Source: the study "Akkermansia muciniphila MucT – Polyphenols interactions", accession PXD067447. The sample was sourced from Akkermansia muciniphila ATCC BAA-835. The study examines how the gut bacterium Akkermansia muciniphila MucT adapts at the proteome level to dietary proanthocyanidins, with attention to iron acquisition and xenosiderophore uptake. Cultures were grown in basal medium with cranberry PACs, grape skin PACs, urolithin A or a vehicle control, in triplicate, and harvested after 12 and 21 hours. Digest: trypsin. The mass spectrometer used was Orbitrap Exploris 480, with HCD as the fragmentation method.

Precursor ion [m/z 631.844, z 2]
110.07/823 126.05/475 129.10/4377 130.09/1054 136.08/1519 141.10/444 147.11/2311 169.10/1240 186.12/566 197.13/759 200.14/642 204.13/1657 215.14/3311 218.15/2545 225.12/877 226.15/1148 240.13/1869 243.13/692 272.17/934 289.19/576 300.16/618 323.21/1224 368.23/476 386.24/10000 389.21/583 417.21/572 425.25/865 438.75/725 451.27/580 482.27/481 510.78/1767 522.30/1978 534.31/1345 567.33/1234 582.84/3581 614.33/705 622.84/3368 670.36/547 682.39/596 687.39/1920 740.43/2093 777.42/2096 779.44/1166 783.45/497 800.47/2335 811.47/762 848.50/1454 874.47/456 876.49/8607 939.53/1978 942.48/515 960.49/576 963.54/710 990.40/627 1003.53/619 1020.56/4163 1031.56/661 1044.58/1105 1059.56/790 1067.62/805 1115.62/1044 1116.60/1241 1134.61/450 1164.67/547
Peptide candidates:
- ELGYINRNVGK	strong
PTMs: none
Formula: C55H91N17O17
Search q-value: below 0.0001
From protein: DNA-directed RNA polymerase subunit beta' (rpoC, B2UQY1)
Position in protein: 599-609
Observed mass: 1261.673 Da
Fragment matches:
147.11	y1
204.13	y2
687.39	y6
800.47	y7
963.54	y8
482.27	y8 2+
1020.56	y9
510.78	y9 2+
567.33	y10 2+
243.13	b2
300.16	b3
960.49	b8
1059.56	b9
129.10	y1-H2O
130.09	y1-NH3
186.12	y2-H2O
670.36	y6-NH3
783.45	y7-NH3
1003.53	y9-NH3
225.12	b2-H2O
942.48	b8-H2O
215.14	a2
1031.56	a9
622.84	p-H2O 2+
136.08	immonium Y